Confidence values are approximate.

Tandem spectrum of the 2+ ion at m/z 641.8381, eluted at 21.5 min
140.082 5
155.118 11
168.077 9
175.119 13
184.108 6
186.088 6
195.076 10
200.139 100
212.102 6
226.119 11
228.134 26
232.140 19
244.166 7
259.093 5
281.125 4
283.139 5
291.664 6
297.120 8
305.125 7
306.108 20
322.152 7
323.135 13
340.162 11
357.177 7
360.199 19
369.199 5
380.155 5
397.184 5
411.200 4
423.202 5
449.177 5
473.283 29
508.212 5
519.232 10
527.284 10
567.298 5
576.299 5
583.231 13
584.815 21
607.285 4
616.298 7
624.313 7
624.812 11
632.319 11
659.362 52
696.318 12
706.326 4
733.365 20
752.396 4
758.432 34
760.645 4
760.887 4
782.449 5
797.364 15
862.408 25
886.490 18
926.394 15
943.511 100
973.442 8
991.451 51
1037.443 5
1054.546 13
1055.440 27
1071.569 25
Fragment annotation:
175.119	y1
232.140	y2
360.199	y3
473.283	y4
659.362	y5
758.432	y6
886.490	y7
943.511	y8
1071.569	y9
584.815	y10^2
212.102	b2
340.162	b3
397.184	b4
624.313	b6
1054.546	y9-NH3
576.299	y10-NH3^2
195.076	b2-NH3
322.152	b3-H2O
323.135	b3-NH3
380.155	b4-NH3
508.212	b5-NH3
607.285	b6-NH3
184.108	a2
186.088	int. QG
200.139	int. QV-CO
226.119	int. PQ
228.134	int. QV
283.139	int. PQG
411.200	int. PQGQ
Top hit: NPQGQVWLQGR, probability 99%
Formula: C56H87N19O16
Calculated mass: 1281.6578 Da
Precursor error: +3.0 ppm
Precursor neutral mass: 1281.662 Da
Specificity: one end was not made by the enzyme
Residues the ladder does not order: none

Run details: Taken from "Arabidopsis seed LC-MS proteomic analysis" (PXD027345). Source organism: Arabidopsis thaliana. Freeze-dried seeds extracted in Tris/sucrose/KCl/MgCl2 buffer with cycloheximide and chloramphenicol; chloroform/methanol precipitation; tryptic digest; Oasis HLB SPE cleanup; nanoAcquity 2-D UPLC coupled to Q Exactive HF. Conditions of this sample: strain: Columbia-0; material: germinating seeds; genotype: wild type; extract: total protein, chloroform/methanol precipitation, tryptic digest. Protease used: trypsin. Fragment spectra were generated by HCD and measured on Q Exactive HF.